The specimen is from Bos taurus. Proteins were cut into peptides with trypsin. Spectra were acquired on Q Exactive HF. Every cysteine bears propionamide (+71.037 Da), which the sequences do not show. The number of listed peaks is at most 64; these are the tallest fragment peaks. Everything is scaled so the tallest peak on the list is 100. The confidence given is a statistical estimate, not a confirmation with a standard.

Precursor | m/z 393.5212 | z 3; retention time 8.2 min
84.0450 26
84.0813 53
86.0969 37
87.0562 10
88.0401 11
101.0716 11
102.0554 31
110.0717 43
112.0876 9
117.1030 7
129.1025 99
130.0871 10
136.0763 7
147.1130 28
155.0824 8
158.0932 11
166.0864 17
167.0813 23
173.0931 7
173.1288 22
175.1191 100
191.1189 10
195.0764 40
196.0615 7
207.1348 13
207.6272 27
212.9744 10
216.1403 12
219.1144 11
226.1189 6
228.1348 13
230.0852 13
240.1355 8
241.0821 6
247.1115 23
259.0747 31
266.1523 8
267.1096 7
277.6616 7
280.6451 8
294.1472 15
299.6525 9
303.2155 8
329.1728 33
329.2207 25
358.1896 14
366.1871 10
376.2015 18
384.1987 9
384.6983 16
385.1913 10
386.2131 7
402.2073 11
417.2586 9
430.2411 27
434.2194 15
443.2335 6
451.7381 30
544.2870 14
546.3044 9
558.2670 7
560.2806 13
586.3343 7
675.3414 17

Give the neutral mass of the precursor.
By the relation M = (m/z − 1.00728) × 3, M is 1177.542 Da.

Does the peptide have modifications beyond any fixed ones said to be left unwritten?
Yes, list oxidation on M2.

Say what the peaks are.
84.0450  imm. E-H2O
84.0813  imm. K-NH3
88.0401  imm. D
101.0716  imm. Q
102.0554  a1
112.0876  imm. R-NH3
158.0932  y1-NH3
175.1191  y1
207.6272  y3-NH3++
216.1403  y3++
259.0747  b2-H2O
303.2155  y2
329.1728  y5-H2O++
402.2073  y6++
443.2335  y7-NH3++
451.7381  y7++
546.3044  y4
675.3414  y5

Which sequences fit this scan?
EM(ox)VQEDQKR 99%

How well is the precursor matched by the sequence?
A theoretical m/z of 393.5205 puts the error at +1.7 ppm.